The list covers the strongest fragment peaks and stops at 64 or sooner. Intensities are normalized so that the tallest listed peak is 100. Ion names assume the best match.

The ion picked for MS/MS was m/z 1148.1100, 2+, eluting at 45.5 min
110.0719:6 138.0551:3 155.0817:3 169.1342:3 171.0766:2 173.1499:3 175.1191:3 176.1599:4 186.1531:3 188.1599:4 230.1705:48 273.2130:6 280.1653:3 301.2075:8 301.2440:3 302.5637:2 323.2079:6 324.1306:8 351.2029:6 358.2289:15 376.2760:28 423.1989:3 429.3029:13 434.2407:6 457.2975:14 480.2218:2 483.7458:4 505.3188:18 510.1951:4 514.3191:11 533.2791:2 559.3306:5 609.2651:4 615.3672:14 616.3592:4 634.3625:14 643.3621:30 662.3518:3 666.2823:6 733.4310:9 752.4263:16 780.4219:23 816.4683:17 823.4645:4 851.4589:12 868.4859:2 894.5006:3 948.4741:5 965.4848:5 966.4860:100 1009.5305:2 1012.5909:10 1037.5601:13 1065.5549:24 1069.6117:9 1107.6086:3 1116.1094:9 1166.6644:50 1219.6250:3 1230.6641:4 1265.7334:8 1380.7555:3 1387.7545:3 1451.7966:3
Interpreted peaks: 376.2760 y1 +K[TMT6plex], 505.3188 y2 +E, 634.3625 y3 +E, 733.4310 y4 +V, 1230.6641 y9, 301.2075 b1 +[TMT6plex]-A, 358.2289 b2 +G, 457.2975 b3 +V, 514.3191 b4 +G, 643.3621 b5 +E, 780.4219 b6 +H, 851.4589 b7 +A, 966.4860 b8 +D, 1065.5549 b9 +V, 533.2791 b9++, 1219.6250 b11 +PG, 816.4683 y5-CH4SO, 1012.5909 y7-CH4SO, 1069.6117 y8-CH4SO, 1166.6644 y9-CH4SO, 1265.7334 y10-CH4SO, 1380.7555 y11-CH4SO, 1451.7966 y12-CH4SO, 948.4741 b8-H2O, 273.2130 a1, 429.3029 a3, 615.3672 a5, 752.4263 a6, 823.4645 a7, 1037.5601 a9, 1116.1094 parent-CH4SO++, 155.0817 internal PG, 324.1306 internal GEH, 351.2029 internal VPGP, 423.1989 internal VGEH, 110.0719 H immonium, 230.1705 intact tag
First choice: [TMT6plex]-AGVGEHADVPGPVM[Oxidation]VEEK[TMT6plex]
Chance of being right: 0.99
Also possible: none
Modifications: a TMT 6/10/11-plex tag on the N-terminus, oxidation on M14 and a TMT 6/10/11-plex tag on K18
Share of listed intensity explained: 86%
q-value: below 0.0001
Stretches of unproven order: P10-G11, P12-M14

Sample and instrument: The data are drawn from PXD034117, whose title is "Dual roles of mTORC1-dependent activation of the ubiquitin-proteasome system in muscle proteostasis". The specimen is from Mus musculus. Sample conditions: material: skeletal muscle. The sample was digested using trypsin. Measurements were performed with Q Exactive HF as the instrument.